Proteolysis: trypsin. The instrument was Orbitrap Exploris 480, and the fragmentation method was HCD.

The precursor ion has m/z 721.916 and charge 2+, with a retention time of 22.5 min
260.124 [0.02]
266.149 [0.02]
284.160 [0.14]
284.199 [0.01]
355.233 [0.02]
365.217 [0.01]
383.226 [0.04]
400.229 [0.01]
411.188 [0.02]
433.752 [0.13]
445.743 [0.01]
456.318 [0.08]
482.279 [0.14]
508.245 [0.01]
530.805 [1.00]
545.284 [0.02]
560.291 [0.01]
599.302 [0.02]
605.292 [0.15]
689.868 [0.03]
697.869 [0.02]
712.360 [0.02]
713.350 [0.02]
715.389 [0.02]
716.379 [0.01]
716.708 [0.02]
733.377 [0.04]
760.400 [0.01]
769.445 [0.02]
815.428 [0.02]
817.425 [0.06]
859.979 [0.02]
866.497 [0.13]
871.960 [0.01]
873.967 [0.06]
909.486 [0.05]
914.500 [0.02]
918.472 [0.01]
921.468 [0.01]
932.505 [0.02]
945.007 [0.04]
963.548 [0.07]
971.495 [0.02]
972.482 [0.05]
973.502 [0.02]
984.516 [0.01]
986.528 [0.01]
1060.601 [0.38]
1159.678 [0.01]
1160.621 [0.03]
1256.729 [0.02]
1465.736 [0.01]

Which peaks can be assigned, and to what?
456.318: y4 | 769.445: y7 +PTD | 866.497: y8 +P | 433.752: y8²⁺ | 963.548: y9 +P | 482.279: y9²⁺ | 1060.601: y10 +P | 530.805: y10²⁺ | 1159.678: y11 +V | 1256.729: y12 +P | 284.160: b3 +SVP | 383.226: b4 +V | 266.149: b3-H2O | 365.217: b4-H2O | 355.233: a4 | 411.188: internal PPTD | 605.292: internal PPPPTD

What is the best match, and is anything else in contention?
SVPVPPPPTDPIVK
ID confidence: near certain

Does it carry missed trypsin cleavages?
Zero missed sites.

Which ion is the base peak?
Ion y10²⁺ is the peak at m/z 530.805: the last 10 residues (PPPPTDPIVK), charge 2+.